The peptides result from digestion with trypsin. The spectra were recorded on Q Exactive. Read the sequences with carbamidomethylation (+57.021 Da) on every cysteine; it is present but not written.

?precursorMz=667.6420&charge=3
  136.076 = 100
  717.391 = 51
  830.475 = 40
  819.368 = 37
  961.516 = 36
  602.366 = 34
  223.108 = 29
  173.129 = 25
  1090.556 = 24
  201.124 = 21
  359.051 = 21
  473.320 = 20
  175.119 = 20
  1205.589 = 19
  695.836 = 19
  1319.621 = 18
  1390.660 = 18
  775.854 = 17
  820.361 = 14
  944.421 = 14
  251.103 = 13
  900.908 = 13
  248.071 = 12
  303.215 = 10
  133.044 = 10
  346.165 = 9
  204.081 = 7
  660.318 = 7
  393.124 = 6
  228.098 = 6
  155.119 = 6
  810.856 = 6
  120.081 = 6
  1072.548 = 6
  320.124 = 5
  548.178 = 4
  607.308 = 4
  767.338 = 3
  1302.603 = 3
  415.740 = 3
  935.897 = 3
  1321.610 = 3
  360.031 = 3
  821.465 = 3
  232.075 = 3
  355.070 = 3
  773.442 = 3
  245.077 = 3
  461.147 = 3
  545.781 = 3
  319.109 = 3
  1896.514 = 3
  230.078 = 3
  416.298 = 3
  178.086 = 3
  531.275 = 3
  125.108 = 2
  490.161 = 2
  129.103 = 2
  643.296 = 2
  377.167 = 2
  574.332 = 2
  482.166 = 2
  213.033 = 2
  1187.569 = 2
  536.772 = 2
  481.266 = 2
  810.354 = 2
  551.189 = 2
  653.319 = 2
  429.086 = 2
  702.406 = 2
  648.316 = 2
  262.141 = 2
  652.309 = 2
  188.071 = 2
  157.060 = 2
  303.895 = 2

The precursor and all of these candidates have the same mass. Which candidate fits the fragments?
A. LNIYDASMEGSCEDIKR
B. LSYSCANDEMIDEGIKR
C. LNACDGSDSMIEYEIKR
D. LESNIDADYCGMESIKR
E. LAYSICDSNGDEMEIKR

It's B: LSYSCANDEMIDEGIKR. Matched b and y ions per candidate: 4 for A, 22 for B, 4 for C, 4 for D and 4 for E.

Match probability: 99%
What each peak is: 133.044 -> Imm-C(cam), 136.076 -> Imm-Y, 173.129 -> a2, 175.119 -> y1, 201.124 -> b2, 204.081 -> internal CA-CO, 223.108 -> internal SY-CO, 230.078 -> internal ND, 232.075 -> internal CA, 245.077 -> internal DE, 248.071 -> internal SC, 251.103 -> internal SY, 303.215 -> y2, 319.109 -> internal SCA, 415.740 -> y7++, 416.298 -> y3, 461.147 -> internal CAND, 473.320 -> y4, 481.266 -> y8++, 490.161 -> internal NDEM, 536.772 -> y9-H2O++, 545.781 -> y9++, 602.366 -> y5, 660.318 -> y11++, 695.836 -> y12++, 717.391 -> y6, 767.338 -> y13-NH3++, 775.854 -> y13++, 810.354 -> y14-H2O++, 810.856 -> y14-NH3++, 819.368 -> y14++, 830.475 -> y7, 900.908 -> y15++, 935.897 -> y16-NH3++, 944.421 -> y16++, 961.516 -> y8, 1072.548 -> y9-H2O, 1090.556 -> y9, 1187.569 -> y10-H2O, 1205.589 -> y10, 1302.603 -> y11-NH3, 1319.621 -> y11, 1390.660 -> y12